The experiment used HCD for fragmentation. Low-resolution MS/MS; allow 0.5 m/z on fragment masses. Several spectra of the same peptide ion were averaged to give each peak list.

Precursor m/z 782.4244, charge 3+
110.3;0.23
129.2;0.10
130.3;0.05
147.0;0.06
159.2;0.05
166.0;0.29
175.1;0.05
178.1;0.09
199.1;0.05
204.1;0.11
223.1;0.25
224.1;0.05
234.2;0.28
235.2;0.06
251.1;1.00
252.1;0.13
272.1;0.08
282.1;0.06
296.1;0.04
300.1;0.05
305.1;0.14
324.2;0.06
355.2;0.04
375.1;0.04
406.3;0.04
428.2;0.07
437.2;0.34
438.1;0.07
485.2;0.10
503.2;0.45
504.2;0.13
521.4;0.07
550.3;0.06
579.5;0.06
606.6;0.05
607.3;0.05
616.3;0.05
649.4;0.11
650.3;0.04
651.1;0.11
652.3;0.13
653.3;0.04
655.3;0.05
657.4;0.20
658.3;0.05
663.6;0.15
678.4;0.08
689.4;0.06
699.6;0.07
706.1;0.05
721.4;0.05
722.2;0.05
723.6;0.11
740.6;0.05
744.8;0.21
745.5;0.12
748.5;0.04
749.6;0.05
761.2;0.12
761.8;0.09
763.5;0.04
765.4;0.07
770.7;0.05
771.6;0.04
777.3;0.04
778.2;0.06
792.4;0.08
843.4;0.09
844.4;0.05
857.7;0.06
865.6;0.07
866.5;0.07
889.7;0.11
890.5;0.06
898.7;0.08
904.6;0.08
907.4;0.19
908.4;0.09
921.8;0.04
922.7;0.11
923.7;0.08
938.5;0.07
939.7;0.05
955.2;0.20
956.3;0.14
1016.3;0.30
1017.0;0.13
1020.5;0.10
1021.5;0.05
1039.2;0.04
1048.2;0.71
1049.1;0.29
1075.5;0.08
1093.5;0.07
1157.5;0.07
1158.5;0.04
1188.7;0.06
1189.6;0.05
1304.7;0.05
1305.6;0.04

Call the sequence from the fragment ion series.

The precursor ion (m/z 782.4244, charge 3+) has a neutral mass of 2344.251 Da.

y fragments, read from the C-terminus, starting with one water and one proton (19.018):
y1 147.0: +128.0 = K/Q
y2 204.1: +57.1 = G
y3 305.1: +101.0 = T
y4 406.3: +101.2 = T
y5 503.2: +96.9 = P
y6 616.3: +113.1 = L/I
y ion 907.4: +291.1 = a gap consistent with K/Q + Y
y ion 1020.5: +113.1 = L/I
y ion 1157.5: +137.0 = H
y ion 1304.7: +147.2 = F
Last y ion to whole peptide (MH+): 1040.6 = a gap, not read here

b ladder, read from the N-terminal end, beginning with a proton (1.007):
b2 251.1: +250.1 = a gap consistent with C + F, or C + M(+15.99), or H + L/I, or S + Y
b3 437.2: +186.1 = W
b4 550.3: +113.1 = L/I
b5 678.4: +128.1 = K/Q
b7 904.6: +226.2 = a gap consistent with E + P, or L/I + L/I
b9 1188.7: +284.1 = a gap consistent with F + H, or H + M(+15.99), or K/Q + R

Across the two ladders, b 904.6 to the complement of y 1304.7: 137.0 = H

Putting the steps together: {250.1}WL(K/Q){226.2}HFHL{291.1}LPTTG(K/Q). This is not a full sequence. L is written for L/I.

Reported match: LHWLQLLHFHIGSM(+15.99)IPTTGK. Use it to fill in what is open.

250.1 = LH (calculated 250.143)
226.2 = LL (calculated 226.168)
291.1 = GSM(+15.99) (calculated 291.089)
Peptide mass: 2344.251 Da (calculated).

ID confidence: near certain, 99%
Interpreted peaks:
b2 251.1
y18++ 1048.2
y5 503.2
b3 437.2
a2 223.1
y19+++ 744.8
y17++ 955.2
y9 907.4
b10++ 663.6
y3 305.1
y5 iso1 504.2
y16-H2O++ 889.7
y2 204.1
y10 1020.5
y5-H2O 485.2
y9 iso1 908.4
b13++ 792.4
y16++ 898.7
b5 678.4
b7 904.6
b3 iso1 438.1
y11 1157.5
y11++ 579.5
b9 1188.7
y1 147.0
b4 550.3
y10 iso1 1021.5
y12 1304.7
b9 iso1 1189.6
y6 616.3
y13++ 721.4
y12 iso1 1305.6
y4 406.3
b12++ 748.5
y11 iso1 1158.5